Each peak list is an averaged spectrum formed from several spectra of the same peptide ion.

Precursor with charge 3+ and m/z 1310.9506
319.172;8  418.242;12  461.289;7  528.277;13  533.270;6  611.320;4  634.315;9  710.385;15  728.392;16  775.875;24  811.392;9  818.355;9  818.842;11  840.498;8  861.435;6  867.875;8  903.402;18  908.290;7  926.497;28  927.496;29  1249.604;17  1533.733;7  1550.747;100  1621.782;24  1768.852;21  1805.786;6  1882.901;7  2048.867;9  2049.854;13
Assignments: 319.172 = y_3 +SGR | 418.242 = y_4 +V | 533.270 = y_5 +D | 634.315 = y_6 +T | 861.435 = y_8 +QV | 1249.604 = y_12 | 1550.747 = y_15 +PGF | 775.875 = y_15(2+) | 1621.782 = y_16 +A | 811.392 = y_16(2+) | 1768.852 = y_17 +F | 528.277 = b_6 | 728.392 = b_8 +TV | 1805.786 = b_18 | 1533.733 = y_15-NH3 | 611.320 = b_7-H2O | 710.385 = b_8-H2O
Shortlist:
1) AASQGLTVSENMSDDEVAMLIFAPGFSTAEQVTDVSGR - 90%
Calculated mass: 3929.8299 Da | Source protein: Chemotaxis protein CheA (cheA, P07363) | Protein positions: 434-471 | Protein's organism: Escherichia coli

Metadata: The sample analysed here came from Escherichia coli. The method of fragmentation was HCD.